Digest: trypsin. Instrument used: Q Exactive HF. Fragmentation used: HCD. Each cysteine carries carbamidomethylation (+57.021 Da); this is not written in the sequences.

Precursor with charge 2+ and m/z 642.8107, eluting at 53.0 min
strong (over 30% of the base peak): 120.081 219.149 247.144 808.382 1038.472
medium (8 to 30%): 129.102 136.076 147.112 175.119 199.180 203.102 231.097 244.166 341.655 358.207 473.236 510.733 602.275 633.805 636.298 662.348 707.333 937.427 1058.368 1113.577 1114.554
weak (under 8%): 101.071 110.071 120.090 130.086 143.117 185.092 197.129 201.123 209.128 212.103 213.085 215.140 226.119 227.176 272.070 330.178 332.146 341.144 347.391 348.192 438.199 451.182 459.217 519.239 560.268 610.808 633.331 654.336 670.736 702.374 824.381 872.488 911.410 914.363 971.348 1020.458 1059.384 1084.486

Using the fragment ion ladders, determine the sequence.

From precursor m/z 642.8107 and charge 2+, the neutral mass comes to 1283.607 Da.

From the C-terminus, the y series, with water plus one proton (19.018) as its origin:
y1 147.112: +128.094 = K
y2 244.166: +97.054 = P
y3 358.207: +114.041 = N
y4 473.236: +115.029 = D
y5 636.298: +163.062 = Y
y6 707.333: +71.035 = A
y7 808.382: +101.049 = T
y8 937.427: +129.045 = E
y9 1038.472: +101.045 = T
MH+ - last y ion: 246.14 = a gap consistent with F + V

b ladder as read from the N-terminus, with a proton (1.007) as the base:
b2 247.144: +246.137 = a gap consistent with F + V
b3 348.192: +101.048 = T

Putting the steps together: {246.137}TETAYDNPK. This is not a full sequence.

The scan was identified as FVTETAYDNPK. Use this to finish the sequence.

246.137: FV, 246.137 by calculation
Whole peptide: calculated 1283.603 Da, measured 1283.607.

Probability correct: 99%
Fragment matches:
1038.472: y9
219.149: a2
120.081: immonium F
808.382: y7
247.144: b2
129.102: y1-H2O
231.097: internal TE
636.298: y5
707.333: y6
937.427: y8
244.166: y2
203.102: internal TE-CO
633.805: precursor-H2O++
358.207: y3
473.236: y4
147.112: y1
510.733: y9-H2O++
136.076: immonium Y
1020.458: y9-H2O
348.192: b3
213.085: internal TE-H2O
212.103: internal NP
560.268: b5-H2O
201.123: internal VT
332.146: internal TET
130.086: y1-NH3
451.182: internal TAYD
330.178: b3-H2O